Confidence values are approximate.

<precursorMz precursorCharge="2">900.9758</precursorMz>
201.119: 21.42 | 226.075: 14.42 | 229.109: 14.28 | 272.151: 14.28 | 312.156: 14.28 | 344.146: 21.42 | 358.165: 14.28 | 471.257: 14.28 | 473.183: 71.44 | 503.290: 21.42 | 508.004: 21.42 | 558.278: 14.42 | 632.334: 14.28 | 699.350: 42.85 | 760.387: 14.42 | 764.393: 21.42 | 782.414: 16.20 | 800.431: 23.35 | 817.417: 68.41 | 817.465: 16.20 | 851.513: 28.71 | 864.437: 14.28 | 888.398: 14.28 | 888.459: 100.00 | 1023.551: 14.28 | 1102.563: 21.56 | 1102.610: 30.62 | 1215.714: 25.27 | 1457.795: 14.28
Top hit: DLDEIITIAGQELNEK, probability 99%
PTMs: none; Molecular formula: C77H129N19O30; Monoisotopic mass: 1799.9153 Da; Explained intensity: 57%; Cleavages seen: 8 of 15; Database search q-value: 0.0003; Protein: Pantothenate synthetase (panC, P31663); Residues whose order the peaks leave open: D1-D3, T7-I8, L13-K16
Fragment ions:
201.119: 21.42 "n/a" | 226.075: 14.42 "n/a" | 229.109: 14.28 "n/a" | 272.151: 14.28 "n/a" | 312.156: 14.28 "n/a" | 344.146: 21.42 "b3" | 358.165: 14.28 "int. LDE" | 471.257: 14.28 "n/a" | 473.183: 71.44 "b4" | 503.290: 21.42 "y4" | 508.004: 21.42 "n/a" | 558.278: 14.42 "n/a" | 632.334: 14.28 "y5" | 699.350: 42.85 "b6" | 760.387: 14.42 "y6" | 764.393: 21.42 "n/a" | 782.414: 16.20 "n/a" | 800.431: 23.35 "n/a" | 817.417: 68.41 "y7" | 817.465: 16.20 "n/a" | 851.513: 28.71 "n/a" | 864.437: 14.28 "n/a" | 888.398: 14.28 "n/a" | 888.459: 100.00 "y8" | 1023.551: 14.28 "b10-H2O" | 1102.563: 21.56 "y10" | 1102.610: 30.62 "n/a" | 1215.714: 25.27 "n/a" | 1457.795: 14.28 "y13"

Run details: Organism: Escherichia coli. Sample details: extract: phosphopeptide enrichment. The proteins underwent trypsin digestion. Instrument: TripleTOF 5600.